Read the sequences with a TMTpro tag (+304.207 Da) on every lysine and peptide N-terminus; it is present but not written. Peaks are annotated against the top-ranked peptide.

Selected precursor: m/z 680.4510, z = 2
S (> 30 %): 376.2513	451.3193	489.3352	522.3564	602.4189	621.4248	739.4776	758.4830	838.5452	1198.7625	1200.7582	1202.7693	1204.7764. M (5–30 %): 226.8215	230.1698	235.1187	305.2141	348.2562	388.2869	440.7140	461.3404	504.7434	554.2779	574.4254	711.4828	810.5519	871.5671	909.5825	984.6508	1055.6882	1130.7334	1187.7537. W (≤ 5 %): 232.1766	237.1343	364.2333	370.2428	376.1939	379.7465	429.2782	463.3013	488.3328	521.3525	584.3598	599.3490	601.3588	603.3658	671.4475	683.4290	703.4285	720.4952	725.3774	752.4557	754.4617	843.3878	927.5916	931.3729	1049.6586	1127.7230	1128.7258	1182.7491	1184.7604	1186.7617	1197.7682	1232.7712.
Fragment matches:
ion	m/z
y1	451.3193
y2	522.3564
y3	621.4248
y4	758.4830
y4^2+	379.7465
y5	871.5671
y6	984.6508
b1	376.2513
b2	489.3352
b3	602.4189
b4	739.4776
b4^2+	370.2428
b5	838.5452
b6	909.5825
a1	348.2562
a2	461.3404
a3	574.4254
a4	711.4828
a5	810.5519
p-H2O^2+	671.4475
int. HV	237.1343
int. LLH	364.2333
int. LLHV	463.3013
intact tag	305.2141
Rank 1: ALLHVAK (near certain)
Modifications: only the fixed ones; Theoretical neutral mass: 1358.8895 Da; Error: -1.5 ppm; Backbone bonds with an ion: 6 of 6; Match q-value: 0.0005; Stretches of unproven order: none

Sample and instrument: Proteolysis: trypsin. Acquired on Orbitrap Fusion Lumos.